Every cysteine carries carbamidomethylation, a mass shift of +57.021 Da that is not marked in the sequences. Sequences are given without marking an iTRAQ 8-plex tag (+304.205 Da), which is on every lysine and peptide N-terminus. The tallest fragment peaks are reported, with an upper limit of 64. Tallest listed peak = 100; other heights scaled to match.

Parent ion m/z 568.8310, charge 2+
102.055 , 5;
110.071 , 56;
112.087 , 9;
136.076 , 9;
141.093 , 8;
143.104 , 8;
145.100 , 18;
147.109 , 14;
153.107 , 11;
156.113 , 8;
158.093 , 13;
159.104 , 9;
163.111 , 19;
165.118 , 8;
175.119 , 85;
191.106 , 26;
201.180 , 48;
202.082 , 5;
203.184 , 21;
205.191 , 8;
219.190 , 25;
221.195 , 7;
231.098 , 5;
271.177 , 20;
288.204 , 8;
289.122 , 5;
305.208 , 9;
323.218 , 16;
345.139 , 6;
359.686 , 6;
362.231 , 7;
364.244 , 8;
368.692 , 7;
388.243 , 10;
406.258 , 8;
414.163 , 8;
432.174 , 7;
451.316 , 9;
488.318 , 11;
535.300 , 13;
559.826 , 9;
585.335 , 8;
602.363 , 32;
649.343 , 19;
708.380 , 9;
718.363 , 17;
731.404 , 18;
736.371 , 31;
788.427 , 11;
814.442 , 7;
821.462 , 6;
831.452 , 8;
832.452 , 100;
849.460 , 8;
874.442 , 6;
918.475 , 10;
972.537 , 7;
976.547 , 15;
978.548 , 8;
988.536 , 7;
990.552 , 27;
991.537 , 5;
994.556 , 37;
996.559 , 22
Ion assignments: 175.119: y1, 288.204: y2, 488.318: y4, 602.363: y5, 731.404: y6, 406.258: b1, 535.300: b2, 649.343: b3, 736.371: b4, 849.460: b5, 158.093: y1-NH3, 271.177: y2-NH3, 585.335: y5-NH3, 718.363: b4-H2O, 831.452: b5-H2O, 708.380: a4, 821.462: a5, 559.826: p-H2O(2+), 202.082: NS internal, 102.055: immonium E, 112.087: immonium R-NH3
Putative peptide: TENSILR (secure)
Modifications: only the fixed ones | Molecular formula: C41[13C]7H85N14[15N]O16 | Calculated mass: 1135.6504 Da | Explained intensity: 34% | Bonds covered: 6 of 6 | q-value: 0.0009 | Protein's organism: Capra hircus | Order taken from the database: none

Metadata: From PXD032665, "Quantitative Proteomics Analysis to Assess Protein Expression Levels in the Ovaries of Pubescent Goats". Organism: Capra hircus. The sample: strain: Anhui white goat; material: ovary; itraq mix: prepubertal and pubertal ovaries. Digestion was done with trypsin. Analysis was carried out on Q Exactive HF.